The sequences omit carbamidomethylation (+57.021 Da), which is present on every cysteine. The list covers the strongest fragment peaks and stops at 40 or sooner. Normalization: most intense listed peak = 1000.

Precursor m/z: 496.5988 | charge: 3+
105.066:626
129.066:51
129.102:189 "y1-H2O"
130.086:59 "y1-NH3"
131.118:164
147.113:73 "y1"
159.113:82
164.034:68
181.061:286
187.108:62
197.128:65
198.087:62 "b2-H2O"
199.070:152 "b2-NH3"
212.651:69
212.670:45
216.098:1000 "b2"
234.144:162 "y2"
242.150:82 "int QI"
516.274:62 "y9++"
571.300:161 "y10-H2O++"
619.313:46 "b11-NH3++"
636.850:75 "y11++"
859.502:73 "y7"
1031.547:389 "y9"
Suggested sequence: SQIQGDELRVQSK [highly likely]
Theoretical neutral mass: 1486.7740 Da
Intensity explained: 63%
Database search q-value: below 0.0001
Neutral mass: 1486.775 Da
Order not fixed by the main ion series: S1-Q2, I3-Q4, G5-D6, E7-Q11

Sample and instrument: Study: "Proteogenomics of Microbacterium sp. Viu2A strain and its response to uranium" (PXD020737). Sample: Microbacterium sp. The sample: strain: Viu2A. Enzymatic digestion was performed using trypsin. Acquisition was done on Q Exactive HF.